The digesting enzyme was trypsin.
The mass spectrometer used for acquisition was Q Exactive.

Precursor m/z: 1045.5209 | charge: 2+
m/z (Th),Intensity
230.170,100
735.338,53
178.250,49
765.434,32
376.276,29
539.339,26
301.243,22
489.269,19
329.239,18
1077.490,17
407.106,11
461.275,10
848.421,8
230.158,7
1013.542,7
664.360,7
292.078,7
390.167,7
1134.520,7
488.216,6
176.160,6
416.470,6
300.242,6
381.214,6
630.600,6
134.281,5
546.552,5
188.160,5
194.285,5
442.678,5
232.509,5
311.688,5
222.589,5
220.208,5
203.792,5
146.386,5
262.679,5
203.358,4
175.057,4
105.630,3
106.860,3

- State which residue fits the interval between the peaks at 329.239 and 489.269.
  Spacing 160.030 -> cysteine (C) with carbamidomethylation, residue mass 160.031.

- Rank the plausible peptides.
  #1 (+229.16)-VC(+57.02)MDLNDTFPEYK(+229.16) - 0.99

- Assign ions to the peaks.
  230.170 → cleaved tag
292.078 → int. C(+57.02)M
301.243 → a1
329.239 → b1
376.276 → y1
390.167 → int. PEY
407.106 → int. C(+57.02)MD
461.275 → a2
489.269 → b2
539.339 → y2
735.338 → b4
765.434 → y4
848.421 → b5
1013.542 → y6
1077.490 → b7

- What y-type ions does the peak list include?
  y1, y2, y4 and y6.

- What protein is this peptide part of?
  Guanine deaminase (GDA, Q9Y2T3), residues 169 to 181.

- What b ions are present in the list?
  b1, b2, b4, b5 and b7.